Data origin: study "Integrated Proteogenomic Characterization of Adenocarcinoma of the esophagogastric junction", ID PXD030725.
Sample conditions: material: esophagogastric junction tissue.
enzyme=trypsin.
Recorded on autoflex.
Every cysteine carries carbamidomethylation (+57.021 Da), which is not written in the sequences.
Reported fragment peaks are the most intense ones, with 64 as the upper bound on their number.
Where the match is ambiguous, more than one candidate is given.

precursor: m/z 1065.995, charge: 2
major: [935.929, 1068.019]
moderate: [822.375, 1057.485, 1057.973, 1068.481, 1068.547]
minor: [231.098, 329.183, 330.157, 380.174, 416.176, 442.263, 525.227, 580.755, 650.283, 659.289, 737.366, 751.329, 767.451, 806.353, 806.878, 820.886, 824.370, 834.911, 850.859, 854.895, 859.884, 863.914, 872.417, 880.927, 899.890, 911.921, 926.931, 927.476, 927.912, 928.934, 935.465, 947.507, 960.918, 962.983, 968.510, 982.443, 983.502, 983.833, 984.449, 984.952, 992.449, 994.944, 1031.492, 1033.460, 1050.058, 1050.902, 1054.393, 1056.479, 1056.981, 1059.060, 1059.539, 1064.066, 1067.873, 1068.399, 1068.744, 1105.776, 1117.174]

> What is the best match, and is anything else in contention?
  YPHNFFDQFLATEVCSR (0.99)

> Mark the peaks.
380.174 [b3-H2O+] | 525.227 [b8++] | 650.283 [y5+] | 659.289 [b5+] | 751.329 [y6+] | 806.353 [b6+] | 822.375 [y7+] | 926.931 [y15-H2O++] | 935.465 [y8+] | 935.929 [y15++] | 984.449 [y16++] | 984.952 [y16++ M+1] | 1056.981 [parent-H2O++] | 1057.485 [parent-NH3++]